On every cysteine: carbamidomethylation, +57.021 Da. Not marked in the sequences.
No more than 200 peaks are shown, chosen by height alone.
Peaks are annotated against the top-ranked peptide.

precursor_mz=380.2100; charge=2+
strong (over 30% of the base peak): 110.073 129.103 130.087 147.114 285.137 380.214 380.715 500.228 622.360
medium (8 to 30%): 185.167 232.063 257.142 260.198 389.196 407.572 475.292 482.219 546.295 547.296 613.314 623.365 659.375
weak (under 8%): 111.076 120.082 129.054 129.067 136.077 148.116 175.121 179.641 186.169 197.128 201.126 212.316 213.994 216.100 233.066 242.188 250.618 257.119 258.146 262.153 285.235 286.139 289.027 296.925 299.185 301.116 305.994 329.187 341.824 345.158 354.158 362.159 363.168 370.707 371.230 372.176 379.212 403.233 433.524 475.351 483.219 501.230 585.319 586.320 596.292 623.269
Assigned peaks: 110.073 imm. H | 380.214 parent(2+) | 622.360 y5 | 285.137 b2 | 380.715 parent(2+) isotope | 129.103 y1-18 | 500.228 b4 | 147.114 y1 | 130.087 y1-17 | 257.142 a2 | 475.292 y4 | 482.219 b4-18 | 623.365 y5 isotope | 260.198 y2 | 613.314 b5 | 363.168 int(FSQ) | 120.082 imm. F | 585.319 a5 | 354.158 b3-18 | 345.158 int(FSQ-18) | 501.230 b4 isotope | 216.100 int(SQ) | 329.187 int(SQL) | 483.219 b4-18 isotope | 596.292 b5-17 | 371.230 y3-17 | 258.146 a2 isotope | 286.139 b2 isotope | 242.188 y2-18 | 148.116 y1 isotope | 250.618 b4(2+) | 111.076 imm. H isotope
Candidate peptides:
- HFSQLK 0.85
Formula: C35H54N10O9; Precursor mass error: -2.7 ppm; Share of listed intensity explained: 76%; Precursor neutral mass: 758.405 Da; Order not shown by the fragments: S3-Q4

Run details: The sample analysed here came from Homo sapiens. Digestion protease: trypsin. Fragmentation: HCD.